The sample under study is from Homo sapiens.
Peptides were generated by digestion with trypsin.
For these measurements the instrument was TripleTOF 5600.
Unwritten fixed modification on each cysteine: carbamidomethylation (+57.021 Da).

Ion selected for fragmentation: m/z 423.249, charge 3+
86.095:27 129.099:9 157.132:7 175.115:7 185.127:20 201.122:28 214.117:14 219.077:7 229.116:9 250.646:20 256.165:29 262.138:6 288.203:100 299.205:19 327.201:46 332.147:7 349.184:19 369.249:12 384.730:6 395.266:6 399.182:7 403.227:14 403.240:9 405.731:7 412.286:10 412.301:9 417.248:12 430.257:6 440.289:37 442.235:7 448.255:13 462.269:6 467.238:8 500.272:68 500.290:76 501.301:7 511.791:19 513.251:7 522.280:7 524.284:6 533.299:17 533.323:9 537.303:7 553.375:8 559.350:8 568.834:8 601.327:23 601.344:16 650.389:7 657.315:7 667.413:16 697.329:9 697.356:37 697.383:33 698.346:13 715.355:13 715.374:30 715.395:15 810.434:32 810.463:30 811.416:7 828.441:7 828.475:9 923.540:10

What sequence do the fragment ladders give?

Precursor at m/z 423.249 and 3+, hence neutral mass 1266.725 Da.

y fragments, read from the C-terminus, starting with one water and one proton (19.018):
y2 288.203: +269.185 = a gap consistent with L/I + R
y3 403.227: +115.024 = D
y4 500.290: +97.063 = P
y5 601.327: +101.037 = T
y6 715.374: +114.047 = N
y7 828.441: +113.067 = L/I
MH+ exceeds the last y ion by 439.29, corresponding to residues left unassigned

The b series is read from the N-terminus and starts from a proton (1.007):
b2 185.127: +184.120 = a gap consistent with A + L/I
b3 256.165: +71.038 = A
b4 327.201: +71.036 = A
b5 440.289: +113.088 = L/I
b6 553.375: +113.086 = L/I
b7 667.413: +114.038 = N

Partial sequence: <184.120>AALLNTPD<269.185>. Leu and Ile weigh the same, so both are written L.

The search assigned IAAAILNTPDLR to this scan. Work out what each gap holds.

- IA: calculated 184.121, observed 184.120
- LR: calculated 269.185, observed 269.185
The whole peptide comes to 1266.730 Da, against 1266.725 measured.

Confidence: firm
Ions assigned:
L/I immonium	86.095
a2	157.132
b2	185.127
DL-CO internal	201.122
AAA internal	214.117
DL internal	229.116
y4²⁺	250.646
b3	256.165
y2	288.203
a4	299.205
b4	327.201
y6-H2O²⁺	349.184
AAIL internal	369.249
y3	403.227
y7-H2O²⁺	405.731
prec-H2O³⁺	417.248
b5	440.289
y8-H2O²⁺	462.269
y4	500.290
y10-H2O²⁺	533.299
b6	553.375
y11-H2O²⁺	568.834
y5	601.327
b7-NH3	650.389
b7	667.413
y6-H2O	697.356
y6-NH3	698.346
y6	715.374
y7-H2O	810.434
y7-NH3	811.416
y7	828.441
y8-H2O	923.540